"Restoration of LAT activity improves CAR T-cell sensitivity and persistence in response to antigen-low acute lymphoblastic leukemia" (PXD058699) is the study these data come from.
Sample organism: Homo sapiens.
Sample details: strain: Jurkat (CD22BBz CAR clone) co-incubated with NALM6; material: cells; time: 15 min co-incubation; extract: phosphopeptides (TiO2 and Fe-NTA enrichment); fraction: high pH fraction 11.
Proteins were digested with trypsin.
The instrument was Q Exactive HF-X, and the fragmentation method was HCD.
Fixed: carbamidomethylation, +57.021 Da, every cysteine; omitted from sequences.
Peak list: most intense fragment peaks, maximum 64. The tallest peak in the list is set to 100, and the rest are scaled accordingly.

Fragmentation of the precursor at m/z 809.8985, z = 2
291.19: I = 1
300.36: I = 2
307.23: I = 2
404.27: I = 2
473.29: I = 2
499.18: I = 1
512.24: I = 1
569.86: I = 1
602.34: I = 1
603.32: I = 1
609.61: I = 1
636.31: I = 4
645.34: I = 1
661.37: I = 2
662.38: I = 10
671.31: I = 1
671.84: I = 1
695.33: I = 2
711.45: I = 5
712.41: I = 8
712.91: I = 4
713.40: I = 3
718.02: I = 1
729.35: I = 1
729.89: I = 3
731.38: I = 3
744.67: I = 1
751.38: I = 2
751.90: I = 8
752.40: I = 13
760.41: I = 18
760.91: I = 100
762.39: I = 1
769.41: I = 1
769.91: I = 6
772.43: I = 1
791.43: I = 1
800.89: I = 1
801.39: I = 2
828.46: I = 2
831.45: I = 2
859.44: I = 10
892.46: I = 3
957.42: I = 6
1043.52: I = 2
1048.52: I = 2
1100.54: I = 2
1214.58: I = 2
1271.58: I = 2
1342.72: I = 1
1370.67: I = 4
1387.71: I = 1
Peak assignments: 307.23 (y3+) | 662.38 (y7+) | 1048.52 (y10+) | 291.19 (b2+) | 404.27 (b3+) | 957.42 (b7+) | 772.43 (y8-H2O+) | 473.29 (b4-H3PO4+) | 602.34 (b5-H3PO4+) | 731.38 (b6-H3PO4+) | 859.44 (b7-H3PO4+) | 1043.52 (b9-H3PO4+) | 1100.54 (b10-H3PO4+) | 1214.58 (b11-H3PO4+) | 636.31 (b12-H3PO4++) | 1370.67 (b13-H3PO4+) | 760.91 (p-H3PO4++) | 800.89 (p-H2O++) | 801.39 (p-NH3++) | 512.24 (internal PSGNGV)
Likeliest peptide: R[+6.0201]QLS[+79.9663]EEQPSGNGVK[+4.0251] (confidence 99%)
Modified residues: a heavy SILAC label on R1, phosphorylation on S4 and a SILAC label on K14; Elemental formula: C56[13C]6H102[2H]4N21O27P; Precursor error: +4.2 ppm; Taxon: Homo sapiens; Measured neutral mass: 1617.782 Da